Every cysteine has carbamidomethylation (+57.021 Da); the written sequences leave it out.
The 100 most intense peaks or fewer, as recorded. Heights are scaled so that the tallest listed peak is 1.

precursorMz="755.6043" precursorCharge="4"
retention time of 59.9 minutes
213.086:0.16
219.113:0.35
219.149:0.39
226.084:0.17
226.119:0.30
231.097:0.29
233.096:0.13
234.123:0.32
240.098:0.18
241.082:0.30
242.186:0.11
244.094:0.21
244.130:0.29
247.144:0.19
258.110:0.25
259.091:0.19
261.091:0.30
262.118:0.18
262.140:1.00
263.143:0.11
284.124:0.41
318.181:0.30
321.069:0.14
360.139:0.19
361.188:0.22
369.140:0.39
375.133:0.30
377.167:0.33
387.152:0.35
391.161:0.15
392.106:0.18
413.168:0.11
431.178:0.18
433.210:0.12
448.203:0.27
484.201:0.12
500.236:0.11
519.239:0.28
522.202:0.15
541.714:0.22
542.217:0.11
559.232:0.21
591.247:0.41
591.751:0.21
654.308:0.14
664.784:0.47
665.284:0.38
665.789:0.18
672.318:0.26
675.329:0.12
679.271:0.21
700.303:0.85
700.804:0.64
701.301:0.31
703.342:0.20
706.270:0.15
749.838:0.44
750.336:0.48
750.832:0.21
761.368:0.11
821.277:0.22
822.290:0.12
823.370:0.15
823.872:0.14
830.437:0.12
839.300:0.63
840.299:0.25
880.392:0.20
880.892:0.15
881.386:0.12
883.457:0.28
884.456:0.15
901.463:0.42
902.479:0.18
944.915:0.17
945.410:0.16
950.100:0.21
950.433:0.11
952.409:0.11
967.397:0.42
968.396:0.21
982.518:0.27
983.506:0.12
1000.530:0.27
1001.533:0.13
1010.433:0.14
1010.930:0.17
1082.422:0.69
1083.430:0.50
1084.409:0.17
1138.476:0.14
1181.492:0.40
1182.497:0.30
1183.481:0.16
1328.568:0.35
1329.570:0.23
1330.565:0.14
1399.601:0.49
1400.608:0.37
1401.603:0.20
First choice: ATEEQLKTVMENFVAFVDKCCAADDK (0.99)
PTMs: only the fixed ones | Chemical formula: C128H203N33O45S3 | Theoretical neutral mass: 3018.3773 Da | Explained intensity: 91% | Species: Bos taurus | Order taken from the database: A1-E4, K7-T8, D25-K26
Interpreted peaks:
262.14  y2
700.30  y12^2+
1082.42  y9
700.80  y12^2+ 13C
839.30  y7
1083.43  y9 13C
1399.60  y12
750.34  y13^2+ 13C
664.78  y11^2+
749.84  y13^2+
901.46  b8
967.40  y8
591.25  y10^2+
284.12  b3-H2O
1181.49  y10
369.14  int. EEQ-H2O
219.15  int. FV-CO
665.28  y11^2+ 13C
1400.61  y12 13C
1328.57  y11
387.15  int. EEQ
219.11  int. AF
377.17  y3
234.12  int. NF-CO
701.30  y12^2+ 13C2
261.09  int. ME
318.18  int. FVA
1182.50  y10 13C
375.13  int. MEN
241.08  int. EE-H2O
244.13  y2-H2O
231.10  int. TE
883.46  b8-H2O
519.24  y5
982.52  b9-H2O
448.20  y4
1000.53  b9
672.32  b6
840.30  y7 13C
258.11  int. EQ
1329.57  y11 13C
361.19  int. NFV
541.71  y9^2+
679.27  y6
591.75  y10^2+ 13C
750.83  y13^2+ 13C2
244.09  int. EN
968.40  y8 13C
559.23  b5
1401.60  y12 13C2
880.39  y15^2+
360.14  y3-NH3
247.14  int. FV
259.09  int. EE
665.79  y11^2+ 13C2
240.10  int. EQ-H2O
431.18  b4
262.12  int. NF
392.11  int. CCA
1010.93  y17^2+ 13C
944.92  y16^2+
226.08  int. EN-H2O
213.09  int. TE-H2O
945.41  y16^2+ 13C
884.46  b8-H2O 13C
823.37  y14^2+
391.16  int. ENF
522.20  int. MENF
880.89  y15^2+ 13C
1010.43  y17^2+
654.31  b6-H2O
1330.57  y11 13C2
321.07  int. CC
823.87  y14^2+ 13C
233.10  int. ME-CO
1001.53  b9 13C
983.51  b9-NH3
881.39  y15^2+ 13C2
484.20  y8^2+
433.21  int. AFVD
500.24  int. EEQL
542.22  y9^2+ 13C
413.17  b4-H2O
761.37  b13^2+
242.19  int. LK
263.14  y2 13C

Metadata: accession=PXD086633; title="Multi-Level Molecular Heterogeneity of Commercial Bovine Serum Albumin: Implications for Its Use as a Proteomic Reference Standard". The biological material was derived from Bos taurus. Sample details: material: commercial serum albumin preparation; commercial source: Merck-Sigma; extract: reduced, carbamidomethylated, trypsin digest. Proteins were proteolysed with trypsin. Precursors were fragmented using HCD; instrument: Q Exactive.